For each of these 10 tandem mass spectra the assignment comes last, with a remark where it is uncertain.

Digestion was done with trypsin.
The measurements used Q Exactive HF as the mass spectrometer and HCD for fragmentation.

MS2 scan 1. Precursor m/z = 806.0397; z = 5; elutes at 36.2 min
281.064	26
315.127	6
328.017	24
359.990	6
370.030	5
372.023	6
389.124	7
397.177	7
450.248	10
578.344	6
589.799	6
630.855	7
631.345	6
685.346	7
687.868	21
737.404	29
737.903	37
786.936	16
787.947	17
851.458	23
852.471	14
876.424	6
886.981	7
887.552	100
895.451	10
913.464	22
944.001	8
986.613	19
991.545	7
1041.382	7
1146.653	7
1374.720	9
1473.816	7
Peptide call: LGTAVQDEVITSLGKLIGNASANAEVVNNC[+57.0215]VPVLKQFR picked at isotope +1 - 0.80 / LGTAVQDEVITSLGKLIGN[+0.9840]ASANAEVVNNC[+57.0215]VPVLKQFR - 0.05
A deamidated peptide is hard to tell from a heavier isotope of the unmodified one.
Ions assigned, taking the likeliest candidate: 887.552 y7, 737.903 y12^2 iso1, 737.404 y12^2, 851.458 y14^2, 913.464 b9, 687.868 y11^2, 986.613 y8, 786.936 y13^2, 895.451 b9-H2O, 450.248 y3, 1374.720 y11, 944.001 y16^2, 1146.653 y9, 886.981 y15^2, 1473.816 y12, 685.346 b7, 389.124 internal NNC[+57.0215], 630.855 y10^2, 578.344 y4

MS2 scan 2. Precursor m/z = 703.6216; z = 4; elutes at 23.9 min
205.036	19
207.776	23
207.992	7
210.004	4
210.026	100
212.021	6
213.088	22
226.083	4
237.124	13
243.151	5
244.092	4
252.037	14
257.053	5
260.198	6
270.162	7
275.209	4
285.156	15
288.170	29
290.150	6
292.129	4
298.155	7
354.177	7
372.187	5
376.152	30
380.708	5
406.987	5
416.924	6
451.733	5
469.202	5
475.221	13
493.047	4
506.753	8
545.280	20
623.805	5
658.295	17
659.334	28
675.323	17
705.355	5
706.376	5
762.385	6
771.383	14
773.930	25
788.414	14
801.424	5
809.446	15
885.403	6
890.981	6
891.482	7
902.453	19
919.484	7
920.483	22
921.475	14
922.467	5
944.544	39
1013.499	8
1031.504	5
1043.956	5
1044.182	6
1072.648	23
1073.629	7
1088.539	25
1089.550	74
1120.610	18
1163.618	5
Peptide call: QFRENLNQYAPDYVKGTAVNELIK picked at isotope +1 - 0.90
Elemental formula: C126H196N34O39
Share of listed intensity explained: 41%
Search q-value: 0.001
Ions assigned: 1089.550 b19-NH3^2, 944.544 y9, 376.152 internal PDY, 773.930 y14^2, 1072.648 y10, 902.453 b7, 658.295 b5-NH3, 675.323 b5, 285.156 internal AVN, 809.446 y15^2, 788.414 b6, 771.383 b6-NH3, 475.221 internal PDYV, 506.753 b8-H2O^2, 891.482 y16^2 iso1, 890.981 y16^2, 260.198 y2, 451.733 b7^2, 243.151 y4-NH3^2, 623.805 b10-H2O^2

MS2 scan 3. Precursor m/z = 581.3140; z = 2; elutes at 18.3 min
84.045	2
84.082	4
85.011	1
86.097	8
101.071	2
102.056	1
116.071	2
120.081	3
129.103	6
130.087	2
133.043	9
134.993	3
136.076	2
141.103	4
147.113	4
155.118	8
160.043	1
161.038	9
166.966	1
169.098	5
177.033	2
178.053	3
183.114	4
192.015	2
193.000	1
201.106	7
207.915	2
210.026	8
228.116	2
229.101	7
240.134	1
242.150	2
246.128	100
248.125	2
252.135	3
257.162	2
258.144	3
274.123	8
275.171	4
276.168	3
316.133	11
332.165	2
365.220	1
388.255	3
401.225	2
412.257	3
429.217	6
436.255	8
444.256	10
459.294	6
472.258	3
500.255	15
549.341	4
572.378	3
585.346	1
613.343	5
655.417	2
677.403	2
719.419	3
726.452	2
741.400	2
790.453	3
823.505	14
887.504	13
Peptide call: C[+57.0215]IPAM[+15.9949]IAIQK picked at isotope +1 - 0.99
Elemental formula: C50H89N13O14S2
Share of listed intensity explained: 72%
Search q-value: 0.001
Ions assigned: 246.128 a2, 500.255 internal PAM[+15.9949]IA, 823.505 y8-CH4SO, 887.504 y8, 316.133 internal PAM[+15.9949], 444.256 y8^2, 133.043 a1, 86.097 imm L/I, 274.123 b2, 429.217 internal IPAM[+15.9949], 129.103 y1-H2O, 459.294 y4, 613.343 internal PAM[+15.9949]IAI, 169.098 internal PA, 84.082 imm K-NH3, 147.113 y1, 141.103 internal PA-CO, 275.171 y2, 790.453 y7, 412.257 y8-CH4SO^2, 572.378 y5, 258.144 y2-NH3, 388.255 y3, 719.419 y6, 130.087 y1-NH3, 655.417 y6-CH4SO, 332.165 internal AM[+15.9949]I, 257.162 y2-H2O, 84.045 imm Q-NH3, 726.452 y7-CH4SO, 101.071 imm Q, 242.150 internal IQ

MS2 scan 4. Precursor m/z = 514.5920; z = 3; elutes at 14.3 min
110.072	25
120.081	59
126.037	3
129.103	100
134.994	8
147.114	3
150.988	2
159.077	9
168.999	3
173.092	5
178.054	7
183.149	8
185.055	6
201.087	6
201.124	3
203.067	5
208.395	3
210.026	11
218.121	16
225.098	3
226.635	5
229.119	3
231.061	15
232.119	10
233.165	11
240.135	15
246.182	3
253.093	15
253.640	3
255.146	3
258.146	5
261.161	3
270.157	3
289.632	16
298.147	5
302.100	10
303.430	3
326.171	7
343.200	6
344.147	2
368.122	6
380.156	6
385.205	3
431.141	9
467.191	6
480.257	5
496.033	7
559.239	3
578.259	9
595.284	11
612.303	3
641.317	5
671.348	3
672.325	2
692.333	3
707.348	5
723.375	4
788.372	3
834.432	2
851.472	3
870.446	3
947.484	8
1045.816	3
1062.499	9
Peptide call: KVDHDKFLDDAE[-18.0106]K - 0.75 / KVDHDKFLD[-18.0106]DAEK - 0.05 / KVDHDKFLDD[-18.0106]AEK - 0.05
The doubt is over which residue is modified.
Ions assigned, taking the likeliest candidate: 129.103 y1-H2O, 120.081 imm F, 110.072 imm H, 289.632 b5-NH3^2, 240.135 y2-H2O, 595.284 b5, 232.119 b4-NH3^2, 302.100 internal DDA, 1062.499 y9, 578.259 b5-NH3, 947.484 y8, 326.171 b3-NH3, 368.122 internal DHD, 343.200 b3, 467.191 internal VDHD, 258.146 y2, 707.348 y12^2, 480.257 b4, 298.147 b5^2, 723.375 b6, 147.114 y1, 870.446 b7, 559.239 y5, 672.325 y6, 344.147 internal LDD

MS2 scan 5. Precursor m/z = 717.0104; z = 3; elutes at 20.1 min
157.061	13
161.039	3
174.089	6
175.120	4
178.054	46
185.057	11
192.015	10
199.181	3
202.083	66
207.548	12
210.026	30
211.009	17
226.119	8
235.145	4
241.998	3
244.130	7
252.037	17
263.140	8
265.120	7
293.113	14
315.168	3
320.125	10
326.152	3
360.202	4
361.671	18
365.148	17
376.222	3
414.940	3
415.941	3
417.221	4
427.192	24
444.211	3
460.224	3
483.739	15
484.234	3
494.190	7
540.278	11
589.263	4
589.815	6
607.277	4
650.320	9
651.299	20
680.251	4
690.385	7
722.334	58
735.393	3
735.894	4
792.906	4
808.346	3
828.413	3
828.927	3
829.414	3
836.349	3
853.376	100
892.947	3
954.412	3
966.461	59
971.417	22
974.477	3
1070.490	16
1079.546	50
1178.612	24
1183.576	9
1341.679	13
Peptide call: SNYEADKYVLIMAN[-17.0265]HGGGAR - 0.75
Ions assigned: 853.376 y9, 202.083 b2, 966.461 y10, 722.334 y8, 1079.546 y11, 1178.612 y12, 427.192 y9^2, 971.417 b8, 651.299 y7, 361.671 y8^2, 365.148 b3, 1070.490 b9, 483.739 y10^2, 293.113 internal YE, 1341.679 y13, 540.278 y11^2, 185.057 b2-NH3, 1183.576 b10, 263.140 internal YV, 494.190 b4, 244.130 internal DK, 265.120 internal YE-CO, 589.815 y12^2, 174.089 a2, 735.894 y14^2 iso1, 175.120 y1, 417.221 y5, 792.906 y15^2, 680.251 b6, 360.202 y4, 235.145 internal YV-CO, 836.349 y9-NH3, 735.393 y14^2, 808.346 b7, 315.168 internal ADK, 892.947 y17^2, 828.413 y16^2, 974.477 y18^2, 326.152 y7^2, 444.211 internal EADK

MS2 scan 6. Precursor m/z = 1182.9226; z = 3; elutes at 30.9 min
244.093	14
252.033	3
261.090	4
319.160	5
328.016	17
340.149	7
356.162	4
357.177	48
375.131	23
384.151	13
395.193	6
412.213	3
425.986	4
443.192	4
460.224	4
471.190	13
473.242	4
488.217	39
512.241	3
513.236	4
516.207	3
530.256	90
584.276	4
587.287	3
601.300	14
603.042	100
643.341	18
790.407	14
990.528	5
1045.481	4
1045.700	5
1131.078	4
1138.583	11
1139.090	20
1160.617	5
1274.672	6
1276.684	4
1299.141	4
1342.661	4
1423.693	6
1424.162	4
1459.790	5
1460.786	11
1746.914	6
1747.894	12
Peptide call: LNEMIVYSFGDPSNNFKEGKNGLSIFLPNGDK picked at isotope +2 - 0.65 / LNEMIVYSFGDPSNN[+0.9840]FKEGKNGLSIFLPNGDK picked at isotope +1 - 0.10 / LNEMIVYSFGDPSN[+0.9840]NFKEGKNGLSIFLPNGDK picked at isotope +1 - 0.10
A deamidated peptide is hard to tell from a heavier isotope of the unmodified one.
Ions assigned, taking the likeliest candidate: 530.256 y5, 357.177 b3, 488.217 b4, 375.131 internal NEM, 1139.090 y21^2 iso1, 643.341 y6, 244.093 internal NE, 790.407 y7, 601.300 b5, 471.190 b4-NH3, 384.151 internal PNGD, 1460.786 y14 iso1, 1138.583 y21^2, 340.149 b3-NH3, 1274.672 y12, 990.528 y9, 1459.790 y14, 319.160 y3, 460.224 a4, 584.276 b5-NH3, 261.090 internal EM, 473.242 internal EMIV, 512.241 y5-H2O

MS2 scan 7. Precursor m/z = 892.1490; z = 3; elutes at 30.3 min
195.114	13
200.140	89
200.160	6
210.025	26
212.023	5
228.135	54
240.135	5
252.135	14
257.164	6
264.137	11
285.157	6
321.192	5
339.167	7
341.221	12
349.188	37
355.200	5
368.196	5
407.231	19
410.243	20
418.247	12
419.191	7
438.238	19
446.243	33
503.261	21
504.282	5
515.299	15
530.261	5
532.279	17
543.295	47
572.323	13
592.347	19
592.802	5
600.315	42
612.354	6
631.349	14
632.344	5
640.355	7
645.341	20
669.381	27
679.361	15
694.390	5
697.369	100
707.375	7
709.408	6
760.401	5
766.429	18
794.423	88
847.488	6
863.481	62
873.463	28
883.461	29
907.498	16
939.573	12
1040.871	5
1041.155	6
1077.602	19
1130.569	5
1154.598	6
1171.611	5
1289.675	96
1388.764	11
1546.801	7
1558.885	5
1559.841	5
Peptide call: NIINGLGAPTYGLVPDGISLDGKPYK picked at isotope +2 - 0.85 / NIIN[+0.9840]GLGAPTYGLVPDGISLDGKPYK picked at isotope +1 - 0.05
A deamidated peptide is hard to tell from a heavier isotope of the unmodified one.
Elemental formula: C122H194N30O37
Share of listed intensity explained: 37%
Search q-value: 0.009
Ions assigned, taking the likeliest candidate: 1289.675 y12, 200.140 a2, 228.135 b2, 446.243 internal GKPY, 645.341 y12^2, 407.231 y3, 592.347 y5, 1077.602 y10, 438.238 b4-NH3, 532.279 internal PTYGL, 907.498 y8, 631.349 internal PTYGLV, 341.221 b3, 1388.764 y13, 419.191 internal PTYG, 707.375 y6, 1154.598 b12-NH3, 285.157 internal ING, 1171.611 b12

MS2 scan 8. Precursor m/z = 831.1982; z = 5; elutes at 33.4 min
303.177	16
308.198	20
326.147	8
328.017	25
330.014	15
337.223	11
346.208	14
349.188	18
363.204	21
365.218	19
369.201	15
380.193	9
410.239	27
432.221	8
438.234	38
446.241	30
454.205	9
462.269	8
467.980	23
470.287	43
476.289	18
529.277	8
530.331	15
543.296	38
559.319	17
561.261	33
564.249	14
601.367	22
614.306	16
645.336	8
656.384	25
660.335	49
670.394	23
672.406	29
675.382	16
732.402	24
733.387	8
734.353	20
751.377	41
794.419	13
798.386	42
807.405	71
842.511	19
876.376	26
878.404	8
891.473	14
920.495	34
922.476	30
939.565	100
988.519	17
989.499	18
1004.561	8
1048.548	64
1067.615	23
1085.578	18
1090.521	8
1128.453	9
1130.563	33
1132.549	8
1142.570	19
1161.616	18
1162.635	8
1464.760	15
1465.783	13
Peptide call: AGGGTNN[+0.9840]EDDLTLGGKEQNFDPATITNEQLGALFVEEQR picked at isotope +2 - 0.20 / AGGGTN[+0.9840]NEDDLTLGGKEQNFDPATITNEQLGALFVEEQR picked at isotope +2 - 0.20 / AGGGTNNEDDLTLGGKEQN[+0.9840]FDPATITNEQLGALFVEEQR picked at isotope +2 - 0.05 / AGGGTNNEDDLTLGGKEQNFDPATITN[+0.9840]EQLGALFVEEQR picked at isotope +2 - 0.05
Ions assigned, taking the likeliest candidate: 807.405 y6, 1048.548 y9, 660.335 y5, 920.495 y7, 561.261 y4, 1130.563 y20-H2O^2, 1161.616 y10, 303.177 y2, 1128.453 b12-H2O, 326.147 b5-H2O, 432.221 y3, 645.336 y11^2

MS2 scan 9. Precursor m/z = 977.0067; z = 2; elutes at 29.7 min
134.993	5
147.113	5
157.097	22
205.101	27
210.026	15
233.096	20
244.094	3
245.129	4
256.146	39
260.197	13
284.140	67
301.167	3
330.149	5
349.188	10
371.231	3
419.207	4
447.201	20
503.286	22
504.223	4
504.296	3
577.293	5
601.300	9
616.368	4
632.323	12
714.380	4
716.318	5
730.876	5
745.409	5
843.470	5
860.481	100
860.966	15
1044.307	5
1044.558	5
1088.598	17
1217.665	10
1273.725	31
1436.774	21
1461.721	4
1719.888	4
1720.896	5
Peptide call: TMPWYGKIDPFINELK picked at isotope +1 - 0.99
Elemental formula: C93H138N20O24S
Share of listed intensity explained: 81%
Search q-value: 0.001
Ions assigned: 860.481 y7, 284.140 internal PW, 256.146 internal PW-CO, 1273.725 y11, 205.101 a2, 503.286 y4, 1436.774 y12, 447.201 internal PWY, 233.096 b2, 1088.598 y9, 260.197 y2, 632.323 internal PWYGK, 349.188 internal YGK, 601.300 internal PFINE, 1720.896 y14 iso1, 147.113 y1, 330.149 b3, 843.470 y7-NH3, 745.409 internal PWYGKI, 1719.888 y14, 616.368 y5, 245.129 internal PF, 714.380 internal PFINEL, 504.223 internal PWYG, 371.231 y3-H2O, 244.094 internal NE

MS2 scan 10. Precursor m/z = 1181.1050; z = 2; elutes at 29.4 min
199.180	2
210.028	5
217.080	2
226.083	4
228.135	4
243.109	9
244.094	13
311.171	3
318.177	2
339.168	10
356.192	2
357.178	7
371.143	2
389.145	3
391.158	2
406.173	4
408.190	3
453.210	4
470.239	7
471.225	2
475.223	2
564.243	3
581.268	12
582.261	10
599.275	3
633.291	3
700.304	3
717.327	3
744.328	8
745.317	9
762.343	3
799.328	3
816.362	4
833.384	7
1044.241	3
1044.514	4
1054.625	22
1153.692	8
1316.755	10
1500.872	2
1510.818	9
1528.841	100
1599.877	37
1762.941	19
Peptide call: ENLNQYAPDYVKGT[-18.0106]AVNELIK - 0.20 / ENLNQYAPDYVKGTAVNE[-18.0106]LIK - 0.15
The doubt is over which residue is modified.
Ions assigned, taking the likeliest candidate: 1528.841 y14, 1599.877 y15, 1054.625 y10, 1762.941 y16, 244.094 b2, 581.268 b5-H2O, 339.168 b3-H2O, 1316.755 y12, 582.261 b5-NH3, 745.317 b6-NH3, 243.109 internal NQ, 1510.818 y14-H2O, 1153.692 y11, 744.328 b6-H2O, 833.384 b7, 470.239 internal NLNQ, 357.178 b3, 228.135 internal NL, 226.083 b2-H2O, 406.173 internal NQY, 453.210 b4-H2O, 816.362 b7-NH3, 599.275 b5, 762.343 b6, 311.171 internal GT[-18.0106]AV, 471.225 b4, 475.223 internal PDYV, 356.192 internal LNQ